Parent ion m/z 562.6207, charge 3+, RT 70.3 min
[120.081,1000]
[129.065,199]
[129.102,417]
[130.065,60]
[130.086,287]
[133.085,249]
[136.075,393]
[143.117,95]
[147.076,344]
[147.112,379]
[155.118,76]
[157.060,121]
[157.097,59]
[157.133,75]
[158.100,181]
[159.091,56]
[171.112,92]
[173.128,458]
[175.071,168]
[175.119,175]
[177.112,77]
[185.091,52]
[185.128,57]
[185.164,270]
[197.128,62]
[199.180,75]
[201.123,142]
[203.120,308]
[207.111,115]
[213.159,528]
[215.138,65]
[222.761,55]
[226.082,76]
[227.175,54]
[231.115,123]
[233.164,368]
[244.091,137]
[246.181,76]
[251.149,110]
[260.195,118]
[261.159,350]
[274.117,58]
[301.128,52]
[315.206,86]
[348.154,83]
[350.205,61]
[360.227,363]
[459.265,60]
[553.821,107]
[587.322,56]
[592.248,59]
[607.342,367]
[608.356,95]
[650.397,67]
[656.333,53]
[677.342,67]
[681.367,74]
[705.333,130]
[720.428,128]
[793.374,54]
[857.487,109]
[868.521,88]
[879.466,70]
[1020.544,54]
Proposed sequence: SSSLGSFYHLPSYLK
ID confidence: 99%
Elemental formula: C79H116N18O23 | Theoretical neutral mass: 1684.8461 Da | Explained intensity: 40% | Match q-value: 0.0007 | From protein: Huntingtin (Htt, P42859) | Species: Mus musculus | Precursor neutral mass: 1684.840 Da
Peak labels:
- imm. F, 120.081
- y1-18, 129.102
- y1-17, 130.086
- imm. Y, 136.075
- a2, 147.076
- y1, 147.112
- b2-18, 157.060
- b2, 175.071
- b3-18, 244.091
- y2, 260.195
- internal PSY, 348.154
- y5, 607.342
- y11^2, 656.333
- y6, 720.428
- y7, 857.487
- y8, 1020.544

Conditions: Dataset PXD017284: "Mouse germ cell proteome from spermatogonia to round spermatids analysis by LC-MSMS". The biological material was derived from Mus musculus. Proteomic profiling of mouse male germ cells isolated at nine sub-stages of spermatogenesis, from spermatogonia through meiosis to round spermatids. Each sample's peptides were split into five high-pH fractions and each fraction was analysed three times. Recorded for this sample: material: male germ cells; fraction: fraction 5. Protease: trypsin. The instrument in this experiment was Q Exactive HF; ions were fragmented by HCD.